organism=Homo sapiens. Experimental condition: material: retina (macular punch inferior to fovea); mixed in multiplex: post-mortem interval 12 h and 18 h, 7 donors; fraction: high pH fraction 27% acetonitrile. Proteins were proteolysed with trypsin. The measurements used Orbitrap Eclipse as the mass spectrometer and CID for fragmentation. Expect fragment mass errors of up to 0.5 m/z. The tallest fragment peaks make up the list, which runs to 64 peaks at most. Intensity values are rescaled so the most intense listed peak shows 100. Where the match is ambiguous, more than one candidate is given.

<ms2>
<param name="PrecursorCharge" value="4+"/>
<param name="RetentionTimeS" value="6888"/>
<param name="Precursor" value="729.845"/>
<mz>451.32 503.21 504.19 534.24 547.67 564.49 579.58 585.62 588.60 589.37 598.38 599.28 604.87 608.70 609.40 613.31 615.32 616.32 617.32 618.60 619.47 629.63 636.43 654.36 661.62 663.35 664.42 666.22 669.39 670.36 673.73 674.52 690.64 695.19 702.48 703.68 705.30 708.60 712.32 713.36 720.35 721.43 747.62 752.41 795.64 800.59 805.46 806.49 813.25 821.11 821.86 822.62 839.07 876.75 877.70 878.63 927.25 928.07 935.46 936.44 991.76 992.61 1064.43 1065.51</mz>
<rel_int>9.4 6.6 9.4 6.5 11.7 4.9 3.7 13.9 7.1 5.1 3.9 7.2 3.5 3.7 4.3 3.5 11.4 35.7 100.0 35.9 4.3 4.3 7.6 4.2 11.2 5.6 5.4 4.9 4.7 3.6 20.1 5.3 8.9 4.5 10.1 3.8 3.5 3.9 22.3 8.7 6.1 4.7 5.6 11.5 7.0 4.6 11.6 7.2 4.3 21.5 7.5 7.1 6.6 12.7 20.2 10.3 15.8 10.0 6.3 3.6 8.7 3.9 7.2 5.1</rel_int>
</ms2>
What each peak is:
534.24 y4
663.35 y5 +E
720.35 y6 +G
935.46 y8 +SQ
1064.43 y9 +E
821.11 b11²⁺
877.70 b12²⁺ +L
927.25 b13²⁺ +V
991.76 b14²⁺ +E
712.32 y12²⁺ or b9²⁺
936.44 y8 isotope
1065.51 y9 isotope
Suggested sequence: [+304.2071]-ELHDMFVDMAM[+15.9949]LVESQGEMIDR
Estimated probability: 40%
Other possibilities: [+304.2071]-ELHDM[+15.9949]FVDMAMLVESQGEMIDR (prob. 40%); [+304.2071]-ELHDMFVDM[+15.9949]AMLVESQGEMIDR (prob. 15%)
Source protein: Syntaxin-1B (STX1B, P61266)
Species: Homo sapiens